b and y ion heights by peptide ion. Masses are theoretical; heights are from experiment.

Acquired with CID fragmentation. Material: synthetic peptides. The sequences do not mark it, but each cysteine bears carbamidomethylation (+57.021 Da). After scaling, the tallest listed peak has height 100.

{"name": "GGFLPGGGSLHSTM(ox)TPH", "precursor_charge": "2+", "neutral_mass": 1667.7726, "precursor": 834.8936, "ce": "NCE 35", "data": [[253.130, 4, "y2"], [262.119, 3, "b3"], [354.177, 1, "y3"], [375.203, 3, "b4"], [470.221, 2, "y8++"], [472.255, 2, "b5"], [501.213, 3, "y4"], [529.277, 2, "b6"], [542.248, 2, "y10++"], [570.759, 1, "y11++"], [586.298, 2, "b7"], [599.269, 3, "y12++"], [602.260, 3, "y5"], [643.320, 2, "b8"], [647.796, 100, "y13++"], [658.309, 2, "b14++"], [689.292, 14, "y6"], [704.338, 14, "y14++"], [708.832, 2, "b15++"], [730.352, 4, "b9"], [757.359, 2, "b16++"], [777.872, 4, "y15++"], [806.383, 1, "y16++"], [826.351, 33, "y7"], [843.436, 1, "b10"], [939.435, 2, "y8"], [980.495, 7, "b11"], [1026.467, 3, "y9"], [1067.527, 2, "b12"], [1083.489, 3, "y10"], [1140.510, 4, "y11"], [1168.575, 2, "b13"], [1197.532, 4, "y12"], [1294.584, 31, "y13"], [1315.610, 3, "b14"], [1416.658, 5, "b15"]]}

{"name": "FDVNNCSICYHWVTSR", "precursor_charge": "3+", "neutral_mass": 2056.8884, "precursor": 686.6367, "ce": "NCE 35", "data": [[263.103, 10, "b2"], [362.171, 5, "b3"], [363.199, 3, "y3"], [393.206, 3, "y6++"], [462.267, 4, "y4"], [474.738, 4, "y7++"], [476.214, 4, "b4"], [554.753, 19, "y8++"], [590.257, 6, "b5"], [611.295, 13, "y9++"], [648.346, 8, "y5"], [654.811, 28, "y10++"], [734.827, 40, "y11++"], [750.288, 2, "b6"], [785.405, 4, "y6"], [791.848, 52, "y12++"], [848.870, 100, "y13++"], [898.880, 64, "b14++"], [948.469, 3, "y7"], [950.404, 1, "b8"], [955.917, 19, "y15++"], [1108.499, 2, "y8"]]}

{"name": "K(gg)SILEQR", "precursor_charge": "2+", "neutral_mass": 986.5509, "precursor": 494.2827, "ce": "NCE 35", "data": [[175.119, 6, "y1"], [273.156, 3, "y4++"], [303.178, 83, "y2"], [330.177, 24, "b2"], [407.227, 2, "b6++"], [432.220, 57, "y3"], [443.261, 46, "b3"], [545.304, 96, "y4"], [556.345, 26, "b4"], [658.388, 100, "y5"], [685.388, 42, "b5"], [745.420, 35, "y6"], [813.446, 8, "b6"]]}

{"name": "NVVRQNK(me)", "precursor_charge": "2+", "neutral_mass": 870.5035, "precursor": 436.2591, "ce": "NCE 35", "data": [[161.128, 30, "y1"], [214.119, 44, "b2"], [275.171, 15, "y2"], [280.169, 5, "y4++"], [299.177, 2, "b5++"], [313.187, 21, "b3"], [329.703, 51, "y5++"], [356.198, 19, "b6++"], [379.238, 67, "y6++"], [403.230, 19, "y3"], [469.288, 27, "b4"], [559.331, 36, "y4"], [597.347, 14, "b5"], [658.399, 100, "y5"], [711.390, 76, "b6"], [757.468, 4, "y6"]]}

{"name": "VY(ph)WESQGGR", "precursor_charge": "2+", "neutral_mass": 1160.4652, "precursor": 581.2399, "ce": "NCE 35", "data": [[232.140, 3, "y2"], [289.162, 16, "y3"], [343.105, 59, "b2"], [417.220, 12, "y4"], [504.252, 42, "y5"], [529.185, 19, "b3"], [531.706, 3, "y8++"], [633.295, 22, "y6"], [658.227, 23, "b4"], [745.259, 4, "b5"], [819.374, 100, "y7"], [873.318, 8, "b6"], [930.339, 2, "b7"], [987.361, 1, "b8"], [1062.404, 9, "y8"]]}

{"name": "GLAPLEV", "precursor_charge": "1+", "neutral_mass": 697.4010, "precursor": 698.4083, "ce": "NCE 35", "data": [[247.129, 2, "y2"], [452.287, 7, "b5"], [457.266, 100, "y4"], [528.303, 12, "y5"], [581.329, 38, "b6"], [641.387, 2, "y6"]]}

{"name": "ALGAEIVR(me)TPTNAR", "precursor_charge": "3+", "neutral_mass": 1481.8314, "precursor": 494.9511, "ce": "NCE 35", "data": [[185.128, 6, "b2"], [242.150, 1, "b3"], [313.187, 2, "b4"], [412.753, 4, "b8++"], [415.236, 2, "y7++"], [442.230, 2, "b5"], [463.277, 4, "b9++"], [464.770, 6, "y8++"], [521.312, 4, "y9++"], [555.314, 2, "b6"], [558.299, 2, "y5"], [585.833, 12, "y10++"], [621.352, 3, "y11++"], [649.862, 100, "y12++"], [654.382, 1, "b7"], [659.347, 2, "y6"]]}

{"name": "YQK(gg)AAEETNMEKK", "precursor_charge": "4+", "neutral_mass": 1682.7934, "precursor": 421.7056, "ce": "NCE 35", "data": [[138.108, 1, "y2++"], [147.113, 2, "y1"], [268.149, 11, "y4++"], [275.208, 13, "y2"], [292.129, 21, "b2"], [293.813, 1, "y7+++"], [303.156, 24, "b4++"], [325.171, 18, "y5++"], [336.827, 2, "y8+++"], [338.674, 15, "b5++"], [360.506, 13, "y9+++"], [375.694, 16, "y6++"], [384.185, 6, "y10+++"], [403.196, 29, "b6++"], [440.216, 27, "y7++"], [464.898, 100, "y11+++"], [467.717, 2, "b7++"], [504.737, 73, "y8++"], [507.584, 4, "y12+++"], [513.237, 4, "b12+++"], [518.241, 6, "b8++"], [534.267, 4, "b3"], [535.291, 20, "y4"], [540.255, 95, "y9++"], [575.774, 22, "y10++"], [605.304, 5, "b4"], [640.782, 2, "b10++"], [649.334, 1, "y5"], [676.341, 3, "b5"], [750.381, 1, "y6"]]}

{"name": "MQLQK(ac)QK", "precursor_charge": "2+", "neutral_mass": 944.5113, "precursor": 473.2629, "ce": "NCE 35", "data": [[147.113, 6, "y1"], [260.106, 39, "b2"], [275.171, 4, "y2"], [336.181, 2, "b5++"], [343.713, 7, "y5++"], [373.190, 13, "b3"], [400.210, 1, "b6++"], [407.743, 8, "y6++"], [445.277, 16, "y3"], [501.249, 5, "b4"], [573.336, 26, "y4"], [671.354, 10, "b5"], [686.420, 100, "y5"], [799.413, 14, "b6"], [814.478, 6, "y6"]]}

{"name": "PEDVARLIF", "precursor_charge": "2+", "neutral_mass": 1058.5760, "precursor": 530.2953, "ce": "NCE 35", "data": [[166.086, 6, "y1"], [227.103, 17, "b2"], [279.170, 4, "y2"], [334.672, 12, "b6++"], [342.130, 18, "b3"], [391.214, 56, "b7++"], [441.198, 8, "b4"], [447.756, 100, "b8++"], [512.235, 5, "b5"], [548.355, 7, "y4"], [619.393, 23, "y5"], [668.336, 12, "b6"], [718.461, 12, "y6"], [781.420, 29, "b7"], [833.488, 46, "y7"], [894.504, 19, "b8"], [962.531, 9, "y8"]]}

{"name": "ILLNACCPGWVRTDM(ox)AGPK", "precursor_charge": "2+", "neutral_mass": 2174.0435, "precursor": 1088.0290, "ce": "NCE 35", "data": [[519.260, 40, "y5"], [828.903, 40, "b14++"], [891.435, 40, "y8"], [918.403, 40, "y16++"], [974.945, 20, "y17++"], [990.504, 20, "y9"], [1330.657, 80, "y12"], [1656.798, 100, "b14"]]}